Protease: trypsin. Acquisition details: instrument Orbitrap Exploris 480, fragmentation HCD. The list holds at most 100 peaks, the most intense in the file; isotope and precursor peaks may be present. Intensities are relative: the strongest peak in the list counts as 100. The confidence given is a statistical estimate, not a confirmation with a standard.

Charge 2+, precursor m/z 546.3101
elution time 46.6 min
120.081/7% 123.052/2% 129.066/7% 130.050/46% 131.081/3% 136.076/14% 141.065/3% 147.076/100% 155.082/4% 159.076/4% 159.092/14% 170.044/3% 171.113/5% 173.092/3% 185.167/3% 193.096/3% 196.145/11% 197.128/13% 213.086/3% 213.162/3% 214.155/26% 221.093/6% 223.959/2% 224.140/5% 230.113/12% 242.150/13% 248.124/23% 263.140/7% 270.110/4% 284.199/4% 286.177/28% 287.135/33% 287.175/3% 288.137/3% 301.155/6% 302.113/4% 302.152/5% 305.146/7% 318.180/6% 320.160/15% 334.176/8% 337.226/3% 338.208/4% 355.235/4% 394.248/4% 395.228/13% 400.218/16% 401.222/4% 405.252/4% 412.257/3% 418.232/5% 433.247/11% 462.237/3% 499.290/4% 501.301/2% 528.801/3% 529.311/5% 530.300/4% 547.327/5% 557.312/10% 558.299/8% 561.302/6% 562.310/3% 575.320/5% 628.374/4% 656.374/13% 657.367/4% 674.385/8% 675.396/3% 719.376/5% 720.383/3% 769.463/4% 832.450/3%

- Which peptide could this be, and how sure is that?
  QIIGYVIGTQ 99%

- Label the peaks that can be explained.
  y1-H2O 129.066; y1-NH3 130.050; internal GT-CO 131.081; Y immonium 136.076; internal GT-H2O 141.065; y1 147.076; internal GT 159.076; internal IG 171.113; internal VI-CO 185.167; internal GY-CO 193.096; internal VI 213.162; a2 214.155; internal GY 221.093; b2-H2O 224.140; y2-H2O 230.113; b2 242.150; y2 248.124; internal YV 263.140; internal IIG 284.199; y3-H2O 287.135; y3-H2O 13C 288.137; y3 305.146; internal GYV 320.160; internal IGY 334.176; b3-H2O 337.226; b3-NH3 338.208; b3 355.235; b4-H2O 394.248; b4-NH3 395.228; y4-H2O 400.218; y4-H2O 13C 401.222; b4 412.257; y4 418.232; internal IGYV 433.247; y5-H2O 499.290; a5 547.327; b5-H2O 557.312; b5-NH3 558.299; b5 575.320; b6-H2O 656.374; b6-NH3 657.367; b6 674.385; y7-H2O 719.376; y7-H2O 13C 720.383; b7-H2O 769.463; y8-H2O 832.450

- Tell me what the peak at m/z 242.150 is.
  m/z 242.150 is identified as b2, representing the first 2 residues (QI), charge 1+.

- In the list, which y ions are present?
  y1, y2, y3 and y4.

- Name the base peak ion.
  What appears at m/z 147.076 is y1, namely the last residue (Q), charge 1+.